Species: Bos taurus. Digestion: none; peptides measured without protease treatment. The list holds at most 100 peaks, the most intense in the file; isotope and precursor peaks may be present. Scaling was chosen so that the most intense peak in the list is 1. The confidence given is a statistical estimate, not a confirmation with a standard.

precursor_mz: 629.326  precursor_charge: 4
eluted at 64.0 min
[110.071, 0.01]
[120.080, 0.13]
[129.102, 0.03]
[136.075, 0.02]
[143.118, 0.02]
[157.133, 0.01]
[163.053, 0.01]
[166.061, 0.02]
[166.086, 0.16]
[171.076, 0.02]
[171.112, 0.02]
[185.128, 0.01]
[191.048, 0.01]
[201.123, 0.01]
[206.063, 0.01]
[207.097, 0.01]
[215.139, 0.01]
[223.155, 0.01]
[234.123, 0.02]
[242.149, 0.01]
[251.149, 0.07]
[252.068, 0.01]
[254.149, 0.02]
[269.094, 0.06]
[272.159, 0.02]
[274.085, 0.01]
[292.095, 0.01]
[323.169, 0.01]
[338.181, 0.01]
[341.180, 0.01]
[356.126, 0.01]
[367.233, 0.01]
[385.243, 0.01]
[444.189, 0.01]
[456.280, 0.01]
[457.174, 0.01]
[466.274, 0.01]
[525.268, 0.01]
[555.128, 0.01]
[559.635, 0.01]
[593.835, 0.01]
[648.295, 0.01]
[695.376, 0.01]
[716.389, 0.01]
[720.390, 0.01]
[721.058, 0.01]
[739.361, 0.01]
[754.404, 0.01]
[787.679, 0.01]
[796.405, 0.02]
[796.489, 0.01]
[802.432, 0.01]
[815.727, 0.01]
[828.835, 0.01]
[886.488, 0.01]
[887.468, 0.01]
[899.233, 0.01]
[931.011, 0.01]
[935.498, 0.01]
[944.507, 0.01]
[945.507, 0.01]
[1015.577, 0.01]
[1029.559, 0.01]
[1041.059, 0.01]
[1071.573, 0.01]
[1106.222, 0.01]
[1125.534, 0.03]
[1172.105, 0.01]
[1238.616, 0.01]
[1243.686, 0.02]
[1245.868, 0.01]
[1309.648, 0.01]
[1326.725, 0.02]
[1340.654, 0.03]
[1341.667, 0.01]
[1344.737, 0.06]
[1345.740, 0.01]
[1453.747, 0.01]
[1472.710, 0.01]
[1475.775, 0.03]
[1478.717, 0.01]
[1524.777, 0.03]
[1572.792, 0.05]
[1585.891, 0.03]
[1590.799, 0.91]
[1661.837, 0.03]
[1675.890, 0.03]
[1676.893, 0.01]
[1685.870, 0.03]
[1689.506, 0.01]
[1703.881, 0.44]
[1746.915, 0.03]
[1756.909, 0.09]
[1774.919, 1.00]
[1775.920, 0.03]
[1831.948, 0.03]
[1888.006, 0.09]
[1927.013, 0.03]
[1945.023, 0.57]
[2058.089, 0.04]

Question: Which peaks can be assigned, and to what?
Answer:
mz,ion
166.086,y1
269.094,y2
356.126,y3
457.174,y4
251.149,b2
338.181,b3
466.274,b4
593.835,b10²⁺
1243.686,b11
1344.737,b12
1475.775,b13
1590.799,b14
1703.881,b15
1774.919,b16
1888.006,b17
944.507,b17²⁺
1945.023,b18
1029.559,b19²⁺
720.390,b20³⁺
1326.725,b12-H2O
1572.792,b14-H2O
1685.870,b15-H2O
1756.909,b16-H2O
935.498,b17-H2O²⁺
1927.013,b18-H2O
1071.573,b20-NH3²⁺
223.155,a2
1675.890,a15
1746.915,a16
143.118,int LG-CO
157.133,int IA-CO
163.053,int SC-CO
171.112,int LG
185.128,int IA
191.048,int SC
215.139,int LT
242.149,int QL
254.149,int LGT-H2O
272.159,int LGT
274.085,int TSC-H2O
292.095,int TSC
385.243,int IGLT
110.071,Imm-H
120.080,Imm-F
1345.740,b12 iso1
1676.893,a15 iso1
1775.920,b16 iso1

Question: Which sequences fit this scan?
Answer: IHSKPPREQLGTMDIAIGLTSCF
How sure: secure
Next best: none in contention

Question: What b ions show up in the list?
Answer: b2, b3, b4, b10, b11, b12, b13, b14, b15, b16, b17, b18, b19 and b20.